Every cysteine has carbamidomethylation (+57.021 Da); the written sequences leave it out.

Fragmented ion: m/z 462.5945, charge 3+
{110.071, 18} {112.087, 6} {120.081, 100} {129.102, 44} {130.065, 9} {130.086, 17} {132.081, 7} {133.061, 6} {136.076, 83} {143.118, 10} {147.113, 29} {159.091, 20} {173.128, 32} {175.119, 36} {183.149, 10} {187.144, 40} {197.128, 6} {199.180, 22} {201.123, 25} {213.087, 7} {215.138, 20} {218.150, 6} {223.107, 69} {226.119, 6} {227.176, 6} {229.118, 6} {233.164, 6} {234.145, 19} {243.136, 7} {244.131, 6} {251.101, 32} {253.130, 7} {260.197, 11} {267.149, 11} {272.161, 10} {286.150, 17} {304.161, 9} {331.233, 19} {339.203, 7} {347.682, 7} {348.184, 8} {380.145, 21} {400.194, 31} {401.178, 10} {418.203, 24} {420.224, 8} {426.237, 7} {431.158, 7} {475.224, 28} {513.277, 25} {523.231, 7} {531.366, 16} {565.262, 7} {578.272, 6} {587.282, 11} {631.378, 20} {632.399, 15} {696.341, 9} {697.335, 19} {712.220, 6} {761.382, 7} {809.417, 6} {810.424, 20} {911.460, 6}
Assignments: 147.113 [y1+] | 260.197 [y2+] | 331.233 [y3+] | 632.399 [y6+] | 244.131 [b2+] | 129.102 [y1-H2O+] | 130.086 [y1-NH3+] | 226.119 [b2-H2O+] | 339.203 [b3-H2O+] | 272.161 [internal SIA] | 120.081 [imm. F] | 136.076 [imm. Y]
Best hit: DKLFSYTSIALK - 90%
Modified residues: none; Chemical formula: C65H104N14O19; Share of listed intensity explained: 31%; Backbone bonds with an ion: 5 of 11; Species: Mus musculus

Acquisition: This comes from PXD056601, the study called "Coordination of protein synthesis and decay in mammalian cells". The sample material stems from Mus musculus. The protease here was trypsin. Tandem mass spectra were obtained on Orbitrap Exploris 480 by means of HCD fragmentation.